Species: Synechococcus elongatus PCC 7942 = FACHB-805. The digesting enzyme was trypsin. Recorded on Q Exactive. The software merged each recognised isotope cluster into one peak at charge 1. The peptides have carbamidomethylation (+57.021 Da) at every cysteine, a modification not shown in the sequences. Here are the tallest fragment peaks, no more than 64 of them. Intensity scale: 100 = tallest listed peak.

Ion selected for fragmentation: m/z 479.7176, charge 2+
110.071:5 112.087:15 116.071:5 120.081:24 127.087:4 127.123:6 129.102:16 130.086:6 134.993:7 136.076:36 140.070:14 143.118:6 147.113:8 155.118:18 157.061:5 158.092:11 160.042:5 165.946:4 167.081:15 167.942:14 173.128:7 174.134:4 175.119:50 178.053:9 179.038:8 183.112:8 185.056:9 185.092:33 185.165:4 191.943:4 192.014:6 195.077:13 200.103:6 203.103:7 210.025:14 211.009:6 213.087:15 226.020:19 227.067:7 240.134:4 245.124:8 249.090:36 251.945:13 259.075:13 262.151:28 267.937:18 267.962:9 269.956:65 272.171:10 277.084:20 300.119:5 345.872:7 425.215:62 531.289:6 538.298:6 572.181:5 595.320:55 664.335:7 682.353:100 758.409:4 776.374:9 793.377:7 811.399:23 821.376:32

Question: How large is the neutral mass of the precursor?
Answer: Evaluating 2 × (m/z − 1.00728) gives 957.421 Da.

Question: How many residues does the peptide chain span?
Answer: It contains 8 residues.

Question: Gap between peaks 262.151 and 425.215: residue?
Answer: Gap of 163.064 observed, consistent with residue mass 163.063 for tyrosine (Y).

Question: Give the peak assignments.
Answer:
m/z 175.12: y1
m/z 262.15: y2
m/z 425.22: y3
m/z 538.30: y4
m/z 595.32: y5
m/z 682.35: y6
m/z 811.40: y7
m/z 277.08: b2
m/z 158.09: y1-NH3
m/z 245.12: y2-NH3
m/z 793.38: y7-H2O
m/z 213.09: b2-CH4SO
m/z 259.08: b2-H2O
m/z 300.12: b3-CH4SO
m/z 249.09: a2
m/z 112.09: imm(R-NH3)
m/z 136.08: imm(Y)

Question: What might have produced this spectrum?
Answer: M(+15.99)ESGLYSR
Match confidence: 99%